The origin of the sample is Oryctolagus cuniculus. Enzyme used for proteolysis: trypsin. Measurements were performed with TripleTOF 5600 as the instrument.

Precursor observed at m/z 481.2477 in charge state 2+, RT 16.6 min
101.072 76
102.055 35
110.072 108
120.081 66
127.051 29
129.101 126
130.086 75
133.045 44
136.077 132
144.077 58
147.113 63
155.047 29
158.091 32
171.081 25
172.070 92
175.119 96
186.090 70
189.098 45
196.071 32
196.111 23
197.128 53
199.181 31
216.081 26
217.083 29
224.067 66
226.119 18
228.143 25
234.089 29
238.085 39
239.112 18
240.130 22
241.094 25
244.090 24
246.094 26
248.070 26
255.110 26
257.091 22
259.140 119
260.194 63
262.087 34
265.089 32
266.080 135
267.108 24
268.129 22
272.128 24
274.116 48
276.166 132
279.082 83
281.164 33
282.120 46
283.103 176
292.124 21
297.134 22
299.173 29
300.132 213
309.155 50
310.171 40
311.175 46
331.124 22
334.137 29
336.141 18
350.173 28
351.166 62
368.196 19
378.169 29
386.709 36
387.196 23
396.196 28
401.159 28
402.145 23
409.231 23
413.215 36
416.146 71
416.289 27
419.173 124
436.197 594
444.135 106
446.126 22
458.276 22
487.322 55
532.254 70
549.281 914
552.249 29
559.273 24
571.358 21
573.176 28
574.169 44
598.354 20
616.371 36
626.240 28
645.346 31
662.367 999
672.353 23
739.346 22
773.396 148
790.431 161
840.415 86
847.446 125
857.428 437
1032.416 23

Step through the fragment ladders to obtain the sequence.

Since the precursor at m/z 481.2477 has charge 2+, its neutral mass is 960.481 Da.

y series, C-terminal residue first, counted from water plus a proton (19.018):
y1 175.119: +156.101 = R
y2 276.166: +101.047 = T
y3 436.197: +160.031 = C(+57.02)
y4 549.281: +113.084 = L/I
y5 662.367: +113.086 = L/I
y6 790.431: +128.064 = Q
y7 847.446: +57.015 = G
Last y ion to whole peptide (MH+): 114.04 = N

The b ladder begins at 1.007 (a proton) and is read from the N-terminus:
b2 172.070: +171.063 = a gap consistent with G + N
b3 300.132: +128.062 = Q
b4 413.215: +113.083 = L/I

The matched sequence, NGQLLC[Carbamidomethyl]TR, has a theoretical mass of 960.481 Da. The steps do not tell L from I, so the letters chosen there are not shown by the ladders.

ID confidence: very strong
Matched peaks: y1+ 175.119, y2+ 276.166, y3+ 436.197, y4+ 549.281, y5+ 662.367, y6+ 790.431, y7+ 847.446, b2+ 172.070, b3+ 300.132, b4+ 413.215, y1-NH3+ 158.091, y2-NH3+ 259.140, y3-NH3+ 419.173, y4-NH3+ 532.254, y5-NH3+ 645.346, y6-NH3+ 773.396, y6-H2O++ 386.709, b2-NH3+ 155.047, b3-H2O+ 282.120, b3-NH3+ 283.103, a2+ 144.077, internal-C[Carbamidomethyl]T-CO 234.089, internal-C[Carbamidomethyl]T 262.087, internal-GQL 299.173, immonium Q 101.072